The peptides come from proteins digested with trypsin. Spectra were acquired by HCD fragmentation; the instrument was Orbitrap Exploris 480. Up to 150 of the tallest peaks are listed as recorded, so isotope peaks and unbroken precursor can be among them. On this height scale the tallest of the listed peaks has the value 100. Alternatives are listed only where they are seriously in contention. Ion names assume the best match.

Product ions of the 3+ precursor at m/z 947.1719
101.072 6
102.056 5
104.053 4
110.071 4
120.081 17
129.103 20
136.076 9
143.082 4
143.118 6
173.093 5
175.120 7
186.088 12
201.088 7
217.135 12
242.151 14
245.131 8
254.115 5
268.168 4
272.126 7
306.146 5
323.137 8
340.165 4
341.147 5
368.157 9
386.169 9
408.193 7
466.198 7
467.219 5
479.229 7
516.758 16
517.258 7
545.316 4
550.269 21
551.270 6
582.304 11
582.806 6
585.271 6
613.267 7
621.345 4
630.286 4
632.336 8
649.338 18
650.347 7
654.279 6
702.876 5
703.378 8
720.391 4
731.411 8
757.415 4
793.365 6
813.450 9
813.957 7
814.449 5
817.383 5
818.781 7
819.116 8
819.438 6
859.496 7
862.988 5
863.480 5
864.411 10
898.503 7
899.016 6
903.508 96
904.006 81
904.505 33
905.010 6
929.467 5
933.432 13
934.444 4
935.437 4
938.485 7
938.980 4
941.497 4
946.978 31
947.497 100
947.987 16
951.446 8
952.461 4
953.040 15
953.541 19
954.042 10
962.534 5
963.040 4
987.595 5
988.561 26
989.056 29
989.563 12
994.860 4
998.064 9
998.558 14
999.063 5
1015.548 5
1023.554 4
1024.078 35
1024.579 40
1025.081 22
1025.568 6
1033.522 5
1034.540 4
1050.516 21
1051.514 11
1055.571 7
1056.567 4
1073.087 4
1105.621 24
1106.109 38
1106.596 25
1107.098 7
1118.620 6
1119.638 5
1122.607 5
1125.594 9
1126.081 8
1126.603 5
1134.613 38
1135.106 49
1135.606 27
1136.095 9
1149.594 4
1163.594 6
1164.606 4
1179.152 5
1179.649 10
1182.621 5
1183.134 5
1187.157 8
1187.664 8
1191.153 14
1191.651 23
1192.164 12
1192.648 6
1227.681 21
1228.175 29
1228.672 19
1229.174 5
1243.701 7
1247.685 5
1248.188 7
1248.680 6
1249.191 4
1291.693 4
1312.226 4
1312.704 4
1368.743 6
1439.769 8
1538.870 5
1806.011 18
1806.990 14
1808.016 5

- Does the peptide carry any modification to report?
  No.

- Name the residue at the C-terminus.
  R = arginine.

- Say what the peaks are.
  y1 +R = 175.120, y6 = 632.336, y7 +V = 731.411, y8 +K = 859.496, y9 +K = 987.595, y10 +M = 1118.620, y12 +SY = 1368.743, y13 +A = 1439.769, y13^2+ = 720.391, y14 +V = 1538.870, y17 +PGI = 1806.011, y17^2+ = 903.508, y18^2+ +V = 953.040, y19^2+ +A = 988.561, y20^2+ +A = 1024.078, y21^2+ +Y = 1105.621, y22^2+ +F = 1179.152, y23^2+ +P = 1227.681, b2 +EA = 201.088, b3 +A = 272.126, b4 +N = 386.169, b6 +PF = 630.286, b7 +Y = 793.365, b8 +A = 864.411, y20-17^2+ = 1015.548, b3-18 = 254.115, b4-18 = 368.157, b5-17 = 466.198, b6-17 = 613.267, a1 = 102.056, a2 = 173.093, precursor-17^3+ = 941.497, int AAV = 242.151, int AVP = 268.168, int YAA = 306.146, int PFY = 408.193, int PFYA = 479.229, int PFYAA = 550.269, int PFYAAV = 649.338, immonium M = 104.053, immonium F = 120.081, immonium Y = 136.076, int PFYAA isotope = 551.270, int PFYAAV isotope = 650.347, y17^2+ isotope = 904.006, y17^2+ 2nd isotope = 904.505, y17^2+ 3rd isotope = 905.010, y18^2+ isotope = 953.541, y18^2+ 2nd isotope = 954.042, y19^2+ isotope = 989.056, y19^2+ 2nd isotope = 989.563, y20^2+ isotope = 1024.579, y20^2+ 2nd isotope = 1025.081, y22^2+ isotope = 1179.649, y23^2+ isotope = 1228.175, y23^2+ 2nd isotope = 1228.672, y23^2+ 3rd isotope = 1229.174

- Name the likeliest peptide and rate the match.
  EAANPFYAAVPGIVASYMKKVGEITGR (99%)

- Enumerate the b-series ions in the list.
  b2, b3, b4, b6, b7 and b8.

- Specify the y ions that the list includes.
  y1, y6, y7, y8, y9, y10, y12, y13, y14, y17, y18, y19, y20, y21, y22 and y23.

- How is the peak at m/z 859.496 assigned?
  m/z 859.496 is identified as y8, representing the last 8 residues (KVGEITGR), charge 1+.

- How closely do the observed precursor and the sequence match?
  Referenced to the computed m/z of 947.1652, the error is +7.1 ppm.